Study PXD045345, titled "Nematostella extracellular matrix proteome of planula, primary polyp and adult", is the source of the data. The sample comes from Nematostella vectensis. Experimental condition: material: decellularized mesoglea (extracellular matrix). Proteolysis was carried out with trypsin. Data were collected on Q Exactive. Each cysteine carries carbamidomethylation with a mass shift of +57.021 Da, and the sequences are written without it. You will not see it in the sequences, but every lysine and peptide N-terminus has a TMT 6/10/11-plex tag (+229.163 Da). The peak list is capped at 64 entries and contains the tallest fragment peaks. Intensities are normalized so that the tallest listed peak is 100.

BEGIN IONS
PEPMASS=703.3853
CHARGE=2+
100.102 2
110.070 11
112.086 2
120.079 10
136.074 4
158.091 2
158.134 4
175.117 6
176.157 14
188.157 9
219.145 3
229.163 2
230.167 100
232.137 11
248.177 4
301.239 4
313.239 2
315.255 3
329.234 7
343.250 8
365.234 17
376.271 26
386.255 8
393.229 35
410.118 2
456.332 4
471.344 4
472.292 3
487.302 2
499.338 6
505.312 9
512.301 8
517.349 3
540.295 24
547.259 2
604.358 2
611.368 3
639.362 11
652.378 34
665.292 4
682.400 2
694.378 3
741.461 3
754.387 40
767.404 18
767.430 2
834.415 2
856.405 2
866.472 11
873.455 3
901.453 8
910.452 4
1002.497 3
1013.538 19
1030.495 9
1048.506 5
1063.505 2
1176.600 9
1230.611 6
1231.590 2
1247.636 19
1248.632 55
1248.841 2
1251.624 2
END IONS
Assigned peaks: 120.08 (Imm-F), 136.07 (Imm-Y), 230.17 (tag ion), 365.23 (a1), 376.27 (y1), 393.23 (b1), 487.30 (y2-H2O), 505.31 (y2), 512.30 (a2), 540.30 (b2), 611.37 (a3), 639.36 (b3), 652.38 (y3), 694.38 (parent-H2O++), 754.39 (b4), 767.40 (y4), 866.47 (y5), 873.46 (a5), 901.45 (b5), 1002.50 (a6), 1013.54 (y6), 1030.50 (b6)
Interpretation: YFVDFEK (confidence 99%)
Mods: only the fixed ones
Molecular formula: C63[13C]8H102N10[15N]2O17
Calculated monoisotopic mass: 1404.7695 Da
Mass error: -9.6 ppm
Protein: (S)-3-amino-2-methylpropionate transaminase (NEMVEDRAFT_v1g227385, A7SPT6)
Stretches of unproven order: none